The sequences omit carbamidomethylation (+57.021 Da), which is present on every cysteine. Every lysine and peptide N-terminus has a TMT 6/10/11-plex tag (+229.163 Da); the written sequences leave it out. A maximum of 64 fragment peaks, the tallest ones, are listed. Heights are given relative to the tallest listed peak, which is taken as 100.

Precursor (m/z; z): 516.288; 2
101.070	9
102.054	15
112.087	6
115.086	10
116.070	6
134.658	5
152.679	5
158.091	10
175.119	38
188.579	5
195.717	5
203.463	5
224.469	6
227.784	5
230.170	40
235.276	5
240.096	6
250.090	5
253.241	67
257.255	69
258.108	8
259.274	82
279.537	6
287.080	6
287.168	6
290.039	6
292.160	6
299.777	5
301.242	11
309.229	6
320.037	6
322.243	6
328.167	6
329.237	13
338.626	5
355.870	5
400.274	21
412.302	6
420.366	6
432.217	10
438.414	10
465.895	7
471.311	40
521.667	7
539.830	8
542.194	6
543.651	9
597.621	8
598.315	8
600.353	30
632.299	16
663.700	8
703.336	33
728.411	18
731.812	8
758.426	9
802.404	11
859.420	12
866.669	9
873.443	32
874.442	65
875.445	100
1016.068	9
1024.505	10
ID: VAAEQER (very strong, 98%)
Chemical formula: C40[13C]4H75N12[15N]O15
Matched intensity: 30%
Backbone bonds with an ion: 6 of 6
Protein match: Myosin VI (MGAL_10B023042, A0A8B6H0Z6)
Protein's organism: Mytilus galloprovincialis
Measured neutral mass: 1030.561 Da
Labelled peaks:
  101.070 Imm-Q
  102.054 Imm-E
  112.087 Imm-R-NH3
  158.091 y1-NH3
  175.119 y1
  230.170 whole tag
  301.242 a1
  329.237 b1
  400.274 b2
  432.217 y3
  471.311 b3
  600.353 b4
  632.299 y5
  703.336 y6
  728.411 b5

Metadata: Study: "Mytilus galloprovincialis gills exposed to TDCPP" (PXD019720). The sample derives from Mytilus galloprovincialis. Sample conditions: run type: fraction series; material: gills; mixed conditions: control, solvent control (acetone) and TDCPP 10 µg/L at 7 and 28 days; extract: high pH reversed-phase peptide fraction; fraction: fraction 1. Proteolysis was carried out with trypsin. Recorded on LTQ Orbitrap Elite.